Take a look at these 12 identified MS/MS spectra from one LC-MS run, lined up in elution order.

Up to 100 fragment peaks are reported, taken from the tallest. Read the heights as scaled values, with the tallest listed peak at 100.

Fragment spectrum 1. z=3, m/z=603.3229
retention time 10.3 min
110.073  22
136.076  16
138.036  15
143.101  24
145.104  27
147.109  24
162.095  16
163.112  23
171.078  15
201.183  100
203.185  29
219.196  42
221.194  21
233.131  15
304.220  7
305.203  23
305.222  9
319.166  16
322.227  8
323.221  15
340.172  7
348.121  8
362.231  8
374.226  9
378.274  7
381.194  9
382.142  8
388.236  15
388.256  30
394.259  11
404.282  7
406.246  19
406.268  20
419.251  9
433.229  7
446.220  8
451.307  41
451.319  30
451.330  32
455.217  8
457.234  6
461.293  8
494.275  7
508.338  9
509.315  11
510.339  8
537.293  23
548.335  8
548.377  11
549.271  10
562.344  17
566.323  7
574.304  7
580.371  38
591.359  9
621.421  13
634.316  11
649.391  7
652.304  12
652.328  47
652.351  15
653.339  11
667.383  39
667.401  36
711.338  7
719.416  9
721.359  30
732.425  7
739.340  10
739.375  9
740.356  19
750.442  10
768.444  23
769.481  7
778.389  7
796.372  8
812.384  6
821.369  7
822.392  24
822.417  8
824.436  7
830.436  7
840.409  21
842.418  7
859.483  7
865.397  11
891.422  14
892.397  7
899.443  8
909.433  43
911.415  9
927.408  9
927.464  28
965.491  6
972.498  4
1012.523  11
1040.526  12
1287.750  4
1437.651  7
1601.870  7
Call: (+304.21)-TMDSTSLTSEK(+304.21)
Certainty: firm, 99%
Share of listed intensity explained: 27%
Order not fixed by the main ion series: S6-L7
Peak labels: 652.328 = b(3) | 909.433 = b(6)-H2O | 580.371 = y(2) | 667.401 = y(3) | 721.359 = b(4)-H2O | 451.319 = y(1) | 822.392 = b(5)-H2O | 768.444 = y(4) | 537.293 = b(2) | 840.409 = b(5) | 406.268 = b(1) | 562.344 = y(2)-H2O | 1040.526 = b(7) | 634.316 = b(3)-H2O | 509.315 = a(2) | 750.442 = y(4)-H2O | 739.375 = b(4) | 649.391 = y(3)-H2O

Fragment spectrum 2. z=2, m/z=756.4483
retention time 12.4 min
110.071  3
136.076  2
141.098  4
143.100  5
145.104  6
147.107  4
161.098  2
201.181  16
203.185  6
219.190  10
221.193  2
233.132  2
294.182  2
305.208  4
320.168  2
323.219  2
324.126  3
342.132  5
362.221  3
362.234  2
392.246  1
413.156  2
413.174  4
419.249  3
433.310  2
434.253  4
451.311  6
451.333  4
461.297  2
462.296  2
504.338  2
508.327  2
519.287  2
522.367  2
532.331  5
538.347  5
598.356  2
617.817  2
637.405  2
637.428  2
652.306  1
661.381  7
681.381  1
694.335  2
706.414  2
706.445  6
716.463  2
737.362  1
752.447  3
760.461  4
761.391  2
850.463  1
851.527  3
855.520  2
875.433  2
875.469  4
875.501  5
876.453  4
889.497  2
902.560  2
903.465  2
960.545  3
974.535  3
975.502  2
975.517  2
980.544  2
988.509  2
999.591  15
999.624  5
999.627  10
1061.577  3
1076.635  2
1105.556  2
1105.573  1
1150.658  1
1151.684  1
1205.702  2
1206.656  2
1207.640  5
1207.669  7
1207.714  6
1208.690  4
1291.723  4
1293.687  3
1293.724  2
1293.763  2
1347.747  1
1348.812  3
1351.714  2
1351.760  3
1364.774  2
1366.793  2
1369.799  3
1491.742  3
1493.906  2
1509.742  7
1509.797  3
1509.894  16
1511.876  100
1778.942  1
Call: (+304.21)-GGLEVDVSK(+304.21)
Certainty: good, 90%
Share of listed intensity explained: 35%
Order not fixed by the main ion series: none
Peak labels: 1511.876 = p | 661.381 = b(4) | 451.311 = y(1) | 538.347 = y(2) | 532.331 = b(3) | 760.461 = b(5) | 875.469 = b(6) | 752.447 = y(4) | 974.535 = b(7) | 419.249 = b(2) | 1061.577 = b(8) | 851.527 = y(5) | 637.428 = y(3) | 980.544 = y(6) | 504.338 = a(3) | 1076.635 = y(7)-NH3 | 362.234 = b(1) | 1150.658 = y(8)

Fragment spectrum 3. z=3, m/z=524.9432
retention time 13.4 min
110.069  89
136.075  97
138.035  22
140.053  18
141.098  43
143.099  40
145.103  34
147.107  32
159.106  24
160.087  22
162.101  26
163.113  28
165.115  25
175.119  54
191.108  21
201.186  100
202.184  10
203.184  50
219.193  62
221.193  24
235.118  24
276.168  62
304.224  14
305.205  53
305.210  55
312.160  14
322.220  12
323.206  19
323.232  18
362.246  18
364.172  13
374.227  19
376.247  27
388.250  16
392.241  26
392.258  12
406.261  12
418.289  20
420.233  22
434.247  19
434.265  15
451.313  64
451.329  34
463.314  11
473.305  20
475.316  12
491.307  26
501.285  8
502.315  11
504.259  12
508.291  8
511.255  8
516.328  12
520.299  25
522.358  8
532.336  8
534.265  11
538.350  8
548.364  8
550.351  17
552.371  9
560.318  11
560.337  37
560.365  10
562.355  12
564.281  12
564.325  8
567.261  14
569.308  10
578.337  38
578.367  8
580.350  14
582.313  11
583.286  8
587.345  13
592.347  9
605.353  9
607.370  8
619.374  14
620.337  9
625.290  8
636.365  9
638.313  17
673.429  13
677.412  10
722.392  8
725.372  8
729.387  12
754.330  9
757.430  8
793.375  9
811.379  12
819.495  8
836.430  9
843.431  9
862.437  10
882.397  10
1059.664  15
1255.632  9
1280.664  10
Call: (+304.21)-SVSIAGEYADTR
Certainty: firm, 99%
Share of listed intensity explained: 24%
Order not fixed by the main ion series: A5-G6, Y8-D10
Peak labels: 136.075 = imm. Y | 276.168 = y(2) | 305.210 = whole tag | 175.119 = y(1) | 578.337 = b(3) | 560.337 = b(3)-H2O | 392.241 = b(1) | 491.307 = b(2) | 473.305 = b(2)-H2O | 550.351 = a(3) | 673.429 = b(4)-H2O | 463.314 = a(2) | 882.397 = y(8) | 754.330 = y(6) | 625.290 = y(5) | 819.495 = b(6)

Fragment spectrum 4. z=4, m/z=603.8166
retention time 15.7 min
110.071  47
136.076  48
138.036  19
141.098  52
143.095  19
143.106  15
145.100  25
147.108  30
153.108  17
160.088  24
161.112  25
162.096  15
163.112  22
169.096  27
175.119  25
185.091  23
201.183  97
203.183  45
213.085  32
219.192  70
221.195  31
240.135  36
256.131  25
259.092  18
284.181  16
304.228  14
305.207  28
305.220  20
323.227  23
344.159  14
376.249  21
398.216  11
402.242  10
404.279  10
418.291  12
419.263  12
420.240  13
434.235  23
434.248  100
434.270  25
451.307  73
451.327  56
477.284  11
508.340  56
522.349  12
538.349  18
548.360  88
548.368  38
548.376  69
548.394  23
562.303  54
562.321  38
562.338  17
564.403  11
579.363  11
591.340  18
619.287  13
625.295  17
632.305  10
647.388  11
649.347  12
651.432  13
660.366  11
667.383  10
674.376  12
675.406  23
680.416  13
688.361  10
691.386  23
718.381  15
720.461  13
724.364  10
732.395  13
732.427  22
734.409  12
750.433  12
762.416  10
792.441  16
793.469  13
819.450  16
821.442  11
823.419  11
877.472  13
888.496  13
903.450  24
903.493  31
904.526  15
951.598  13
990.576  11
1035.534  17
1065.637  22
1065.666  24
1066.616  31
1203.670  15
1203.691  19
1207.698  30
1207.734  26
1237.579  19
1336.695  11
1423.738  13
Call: (+304.21)-EQLGSSEDSVSPAAAMPK(+304.21)
Certainty: good, 90%
Share of listed intensity explained: 14%
Order not fixed by the main ion series: S6-E7, D8-S9, V10-M16
Peak labels: 434.248 = b(1) | 451.327 = y(1) | 548.368 = y(2) | 562.321 = b(2) | 675.406 = b(3) | 732.427 = b(4) | 1237.579 = b(9) | 1035.534 = b(7) | 819.450 = b(5) | 888.496 = b(6)-H2O

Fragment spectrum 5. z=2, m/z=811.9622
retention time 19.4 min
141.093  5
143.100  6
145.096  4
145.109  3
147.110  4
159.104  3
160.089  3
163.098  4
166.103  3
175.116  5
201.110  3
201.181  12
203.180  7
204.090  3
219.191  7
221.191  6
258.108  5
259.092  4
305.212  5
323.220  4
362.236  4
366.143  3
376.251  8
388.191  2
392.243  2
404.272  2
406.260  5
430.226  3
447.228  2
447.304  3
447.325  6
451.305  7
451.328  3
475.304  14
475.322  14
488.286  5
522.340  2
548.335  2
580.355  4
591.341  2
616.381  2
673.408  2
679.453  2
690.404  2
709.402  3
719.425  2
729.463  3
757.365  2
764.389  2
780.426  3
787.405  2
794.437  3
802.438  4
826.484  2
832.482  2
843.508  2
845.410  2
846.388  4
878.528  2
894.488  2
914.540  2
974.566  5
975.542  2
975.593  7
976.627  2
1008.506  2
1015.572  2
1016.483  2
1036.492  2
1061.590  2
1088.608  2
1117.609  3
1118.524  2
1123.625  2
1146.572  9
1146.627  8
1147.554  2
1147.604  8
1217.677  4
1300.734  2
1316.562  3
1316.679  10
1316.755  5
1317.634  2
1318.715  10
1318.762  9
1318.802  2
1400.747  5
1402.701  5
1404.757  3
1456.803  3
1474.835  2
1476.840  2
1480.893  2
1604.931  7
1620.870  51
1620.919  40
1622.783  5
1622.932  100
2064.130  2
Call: (+304.21)-TTTTANIGLSLAR
Certainty: good, 90%
Share of listed intensity explained: 25%
Order not fixed by the main ion series: G8-A12
Peak labels: 1622.932 = p | 305.212 = whole tag | 175.116 = y(1) | 406.260 = b(1) | 1217.677 = y(12) | 580.355 = a(3) | 709.402 = b(4) | 780.426 = b(5) | 729.463 = y(7) | 1015.572 = y(10) | 914.540 = y(9) | 616.381 = y(6) | 826.484 = y(8)-NH3 | 843.508 = y(8) | 894.488 = b(6)

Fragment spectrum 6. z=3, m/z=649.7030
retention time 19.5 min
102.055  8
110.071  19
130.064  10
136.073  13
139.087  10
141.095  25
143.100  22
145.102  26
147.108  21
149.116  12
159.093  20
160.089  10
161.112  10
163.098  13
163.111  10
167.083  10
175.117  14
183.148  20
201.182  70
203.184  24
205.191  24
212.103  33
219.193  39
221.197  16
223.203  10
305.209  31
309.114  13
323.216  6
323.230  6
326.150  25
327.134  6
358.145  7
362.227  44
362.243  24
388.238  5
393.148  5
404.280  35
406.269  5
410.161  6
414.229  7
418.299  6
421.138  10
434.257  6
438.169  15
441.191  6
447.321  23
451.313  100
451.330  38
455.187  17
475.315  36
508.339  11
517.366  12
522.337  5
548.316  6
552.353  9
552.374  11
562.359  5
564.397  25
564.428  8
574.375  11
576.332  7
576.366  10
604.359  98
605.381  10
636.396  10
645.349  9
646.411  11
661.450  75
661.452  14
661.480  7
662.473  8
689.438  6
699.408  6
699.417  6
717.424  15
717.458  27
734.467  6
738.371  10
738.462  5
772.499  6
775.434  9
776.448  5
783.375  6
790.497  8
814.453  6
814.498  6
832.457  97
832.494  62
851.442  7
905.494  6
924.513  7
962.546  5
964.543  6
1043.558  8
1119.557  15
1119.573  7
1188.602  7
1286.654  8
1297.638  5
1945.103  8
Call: (+304.21)-GLEIDPNNEPLK(+304.21)
Certainty: firm, 99%
Share of listed intensity explained: 33%
Order not fixed by the main ion series: P6-N7
Peak labels: 451.313 = y(1) | 604.359 = b(3) | 832.457 = b(5) | 362.227 = b(1) | 475.315 = b(2) | 305.209 = whole tag | 717.458 = b(4) | 564.397 = y(2) | 447.321 = a(2) | 455.187 = int(PNNE) | 661.452 = y(3) | 576.366 = a(3) | 1043.558 = b(7) | 102.055 = imm. E | 1286.654 = b(9) | 790.497 = y(4) | 772.499 = y(4)-H2O | 699.417 = b(4)-H2O | 814.453 = b(5)-H2O

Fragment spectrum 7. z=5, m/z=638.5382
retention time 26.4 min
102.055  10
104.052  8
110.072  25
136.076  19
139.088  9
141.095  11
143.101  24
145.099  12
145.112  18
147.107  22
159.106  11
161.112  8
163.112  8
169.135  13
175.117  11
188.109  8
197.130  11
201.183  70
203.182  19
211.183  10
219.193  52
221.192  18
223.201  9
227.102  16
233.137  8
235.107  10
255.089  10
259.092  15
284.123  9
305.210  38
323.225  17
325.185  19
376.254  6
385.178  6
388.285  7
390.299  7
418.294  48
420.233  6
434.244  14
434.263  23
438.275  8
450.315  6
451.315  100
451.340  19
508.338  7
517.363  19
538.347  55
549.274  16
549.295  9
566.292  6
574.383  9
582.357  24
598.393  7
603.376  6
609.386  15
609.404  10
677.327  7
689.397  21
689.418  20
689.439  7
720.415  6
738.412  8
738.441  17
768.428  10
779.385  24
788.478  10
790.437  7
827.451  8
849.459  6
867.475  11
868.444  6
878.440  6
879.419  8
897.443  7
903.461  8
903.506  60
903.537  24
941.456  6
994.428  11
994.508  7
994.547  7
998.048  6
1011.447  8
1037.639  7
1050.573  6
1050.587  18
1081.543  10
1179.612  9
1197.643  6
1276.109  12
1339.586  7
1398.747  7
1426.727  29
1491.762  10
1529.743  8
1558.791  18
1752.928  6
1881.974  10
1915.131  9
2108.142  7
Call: (+304.21)-EDQSDDK(+304.21)MPVQLLSPEGEMK(+304.21)
Certainty: firm, 99%
Share of listed intensity explained: 22%
Order not fixed by the main ion series: Q3-D6, P9-Q11, P15-E16, G17-E18
Peak labels: 451.315 = y(1) | 305.210 = whole tag | 1426.727 = b(7) | 582.357 = y(2) | 779.385 = b(8)++ | 434.263 = b(1) | 549.274 = b(2) | 994.428 = b(6) | 1881.974 = b(11) | 768.428 = y(4) | 1081.543 = y(7) | 102.055 = imm. E | 104.052 = imm. M | 994.508 = y(6) | 2108.142 = b(13) | 868.444 = b(10)-H2O++

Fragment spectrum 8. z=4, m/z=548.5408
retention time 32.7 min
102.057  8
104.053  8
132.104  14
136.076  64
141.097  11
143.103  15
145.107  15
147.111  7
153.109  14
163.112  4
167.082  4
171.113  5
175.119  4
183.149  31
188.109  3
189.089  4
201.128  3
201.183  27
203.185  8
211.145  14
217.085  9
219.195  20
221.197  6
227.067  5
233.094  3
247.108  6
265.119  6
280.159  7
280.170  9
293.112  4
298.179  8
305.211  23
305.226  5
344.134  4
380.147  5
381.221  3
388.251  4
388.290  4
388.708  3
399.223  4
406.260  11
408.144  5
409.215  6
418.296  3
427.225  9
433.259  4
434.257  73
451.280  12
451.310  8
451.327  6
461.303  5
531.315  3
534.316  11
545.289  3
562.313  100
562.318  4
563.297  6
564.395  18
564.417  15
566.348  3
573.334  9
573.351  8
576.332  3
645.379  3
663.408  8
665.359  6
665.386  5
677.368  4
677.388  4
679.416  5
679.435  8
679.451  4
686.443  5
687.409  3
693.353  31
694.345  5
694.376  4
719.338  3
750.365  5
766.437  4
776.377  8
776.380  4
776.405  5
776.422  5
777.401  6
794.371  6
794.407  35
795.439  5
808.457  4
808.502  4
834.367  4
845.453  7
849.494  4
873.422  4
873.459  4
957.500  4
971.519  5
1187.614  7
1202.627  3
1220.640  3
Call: (+304.21)-EQMTPLSEYEDK(+304.21)L
Certainty: firm, 99%
Share of listed intensity explained: 54%
Order not fixed by the main ion series: P5-L6, S7-E8
Peak labels: 562.313 = b(2) | 434.257 = b(1) | 136.076 = imm. Y | 794.407 = b(4) | 183.149 = int(PL-CO) | 693.353 = b(3) | 305.211 = whole tag | 564.395 = y(2) | 211.145 = int(PL) | 132.104 = y(1) | 534.316 = a(2) | 406.260 = a(1) | 679.435 = y(3) | 104.053 = imm. M | 298.179 = int(PLS) | 102.057 = imm. E | 1187.614 = y(7) | 665.359 = a(3) | 265.119 = int(EY-CO) | 971.519 = y(5) | 380.147 = int(SEY) | 399.223 = int(TPLS) | 873.459 = b(5)-H2O | 808.457 = y(4) | 776.380 = b(4)-H2O | 293.112 = int(EY) | 545.289 = b(2)-NH3 | 1202.627 = b(8)-H2O | 233.094 = int(MT)

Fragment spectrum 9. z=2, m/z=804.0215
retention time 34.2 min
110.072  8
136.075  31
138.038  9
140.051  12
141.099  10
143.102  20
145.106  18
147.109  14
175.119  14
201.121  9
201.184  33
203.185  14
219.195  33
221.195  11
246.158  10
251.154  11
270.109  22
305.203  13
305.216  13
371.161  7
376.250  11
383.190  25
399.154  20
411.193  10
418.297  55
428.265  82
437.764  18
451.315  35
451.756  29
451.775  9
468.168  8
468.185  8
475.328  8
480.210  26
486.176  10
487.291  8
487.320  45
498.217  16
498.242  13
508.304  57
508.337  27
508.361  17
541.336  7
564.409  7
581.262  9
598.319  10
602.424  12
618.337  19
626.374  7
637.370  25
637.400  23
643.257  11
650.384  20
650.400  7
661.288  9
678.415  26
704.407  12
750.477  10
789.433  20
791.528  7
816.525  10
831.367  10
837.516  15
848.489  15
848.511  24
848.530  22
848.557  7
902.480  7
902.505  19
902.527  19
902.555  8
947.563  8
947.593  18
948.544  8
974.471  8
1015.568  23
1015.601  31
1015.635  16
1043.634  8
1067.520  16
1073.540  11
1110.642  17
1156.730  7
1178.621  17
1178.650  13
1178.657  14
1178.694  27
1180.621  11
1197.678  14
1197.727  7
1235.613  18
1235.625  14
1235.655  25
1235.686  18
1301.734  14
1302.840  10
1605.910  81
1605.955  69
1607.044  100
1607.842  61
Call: (+304.21)-ILAVDLNIK(+304.21)
Certainty: good, 90%
Share of listed intensity explained: 13%
Order not fixed by the main ion series: L2-A3, V4-D5, L6-N7
Peak labels: 1607.044 = p | 418.297 = b(1) | 451.315 = y(1) | 305.216 = whole tag | 602.424 = b(3) | 816.525 = b(5) | 1043.634 = b(7) | 564.409 = y(2) | 1156.730 = b(8) | 791.528 = y(4)

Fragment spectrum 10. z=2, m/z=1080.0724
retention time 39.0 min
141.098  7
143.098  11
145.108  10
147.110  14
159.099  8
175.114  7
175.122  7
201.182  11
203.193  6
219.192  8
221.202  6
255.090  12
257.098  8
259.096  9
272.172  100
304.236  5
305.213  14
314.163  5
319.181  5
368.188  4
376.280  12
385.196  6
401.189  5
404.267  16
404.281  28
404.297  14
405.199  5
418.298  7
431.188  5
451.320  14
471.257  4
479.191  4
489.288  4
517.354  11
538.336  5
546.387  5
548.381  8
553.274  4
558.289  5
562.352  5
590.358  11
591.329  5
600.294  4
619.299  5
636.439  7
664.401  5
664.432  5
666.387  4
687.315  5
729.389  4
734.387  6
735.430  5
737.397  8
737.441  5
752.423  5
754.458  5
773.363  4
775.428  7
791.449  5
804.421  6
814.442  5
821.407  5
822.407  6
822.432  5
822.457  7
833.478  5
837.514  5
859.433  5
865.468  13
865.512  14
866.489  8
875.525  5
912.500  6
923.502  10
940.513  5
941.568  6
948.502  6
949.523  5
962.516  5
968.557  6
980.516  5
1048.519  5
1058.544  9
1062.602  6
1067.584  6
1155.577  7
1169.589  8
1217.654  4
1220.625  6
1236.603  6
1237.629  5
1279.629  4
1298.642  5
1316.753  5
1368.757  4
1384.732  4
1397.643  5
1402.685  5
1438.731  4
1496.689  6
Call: (+304.21)-VLFGSDGSSTLYQLDPR
Certainty: firm, 98%
Share of listed intensity explained: 28%
Protein match: non-specific serine/threonine protein kinase (Ahy_B05g073906, A0A444YXC0)
Order not fixed by the main ion series: L2-F3, G4-D6, S9-L11, Y12-D15
Peak labels: 272.172 = y(2) | 404.281 = b(1) | 305.213 = whole tag | 376.280 = a(1) | 923.502 = b(6) | 175.122 = y(1) | 636.439 = a(3) | 1067.584 = b(8) | 1236.603 = y(11) | 664.432 = b(3) | 962.516 = b(7)-H2O | 980.516 = b(7) | 1237.629 = b(10)-H2O | 1368.757 = b(11)

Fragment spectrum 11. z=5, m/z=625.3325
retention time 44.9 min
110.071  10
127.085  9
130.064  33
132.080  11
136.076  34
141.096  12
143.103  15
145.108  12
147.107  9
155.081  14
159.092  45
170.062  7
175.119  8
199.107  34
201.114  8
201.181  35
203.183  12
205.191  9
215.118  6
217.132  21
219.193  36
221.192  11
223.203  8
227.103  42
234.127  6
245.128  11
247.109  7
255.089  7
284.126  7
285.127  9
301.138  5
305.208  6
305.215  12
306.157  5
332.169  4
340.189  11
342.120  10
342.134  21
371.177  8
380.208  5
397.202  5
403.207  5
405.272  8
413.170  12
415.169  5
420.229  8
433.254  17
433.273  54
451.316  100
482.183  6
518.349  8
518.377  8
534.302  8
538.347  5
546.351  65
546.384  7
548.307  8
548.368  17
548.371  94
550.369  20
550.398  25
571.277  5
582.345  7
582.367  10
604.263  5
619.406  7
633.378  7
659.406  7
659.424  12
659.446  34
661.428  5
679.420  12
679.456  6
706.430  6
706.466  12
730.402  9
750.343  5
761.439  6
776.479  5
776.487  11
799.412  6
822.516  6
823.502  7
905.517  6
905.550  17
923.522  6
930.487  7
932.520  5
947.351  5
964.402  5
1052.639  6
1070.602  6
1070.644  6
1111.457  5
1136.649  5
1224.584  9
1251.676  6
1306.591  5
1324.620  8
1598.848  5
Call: (+304.21)-QLIYTFPEDASTSTGAPFWSAPK(+304.21)
Certainty: good, 90%
Share of listed intensity explained: 35%
Protein match: E1 ubiquitin-activating enzyme (Ahy_A07g032472, A0A445C6Y4)
Order not fixed by the main ion series: T5-F6, P7-A16, P17-W19
Peak labels: 451.316 = y(1) | 548.371 = y(2) | 546.351 = b(2) | 433.273 = b(1) | 159.092 = imm. W | 136.076 = imm. Y | 659.446 = b(3) | 905.550 = b(5)-H2O | 405.272 = a(1) | 619.406 = y(3) | 1070.602 = b(6) | 706.430 = y(4) | 822.516 = b(4) | 1136.649 = y(7)

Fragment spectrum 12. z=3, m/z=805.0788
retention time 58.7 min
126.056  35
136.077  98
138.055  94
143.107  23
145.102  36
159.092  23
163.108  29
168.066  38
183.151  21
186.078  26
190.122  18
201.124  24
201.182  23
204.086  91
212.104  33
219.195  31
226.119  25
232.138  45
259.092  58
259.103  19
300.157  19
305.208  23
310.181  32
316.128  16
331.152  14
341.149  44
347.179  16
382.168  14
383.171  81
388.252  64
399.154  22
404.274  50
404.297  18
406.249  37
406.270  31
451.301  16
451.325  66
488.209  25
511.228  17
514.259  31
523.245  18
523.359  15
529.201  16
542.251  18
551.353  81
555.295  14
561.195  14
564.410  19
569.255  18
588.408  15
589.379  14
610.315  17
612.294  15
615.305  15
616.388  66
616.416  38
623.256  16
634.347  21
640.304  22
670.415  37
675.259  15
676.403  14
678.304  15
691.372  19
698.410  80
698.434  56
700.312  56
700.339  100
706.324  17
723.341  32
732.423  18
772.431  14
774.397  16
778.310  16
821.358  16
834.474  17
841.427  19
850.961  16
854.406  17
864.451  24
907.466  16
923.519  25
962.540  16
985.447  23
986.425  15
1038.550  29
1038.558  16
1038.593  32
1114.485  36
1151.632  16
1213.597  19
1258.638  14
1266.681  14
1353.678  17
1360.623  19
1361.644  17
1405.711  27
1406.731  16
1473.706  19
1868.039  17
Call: (+304.21)-VFFPQDLDSAADALLAGANSS
Certainty: good, 90%
Share of listed intensity explained: 14%
Order not fixed by the main ion series: P4-Q5, A10-S21
Peak labels: 551.353 = b(2) | 698.410 = b(3) | 404.274 = b(1) | 670.415 = a(3) | 923.519 = b(5) | 488.209 = y(6)-H2O | 305.208 = whole tag | 1353.678 = b(9) | 1151.632 = b(7) | 1406.731 = b(10)-H2O | 1038.558 = b(6) | 523.359 = a(2) | 1266.681 = b(8)

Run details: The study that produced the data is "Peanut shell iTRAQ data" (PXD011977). Biological source: Arachis hypogaea. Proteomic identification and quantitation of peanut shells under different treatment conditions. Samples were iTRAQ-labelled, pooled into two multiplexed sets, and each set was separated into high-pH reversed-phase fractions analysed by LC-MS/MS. Sample conditions: run type: fraction series; material: shell; extract: high-pH reversed-phase peptide fraction; itraq channels: mixed treatment conditions. Proteins were subjected to digestion with trypsin. The instrument was TripleTOF 5600.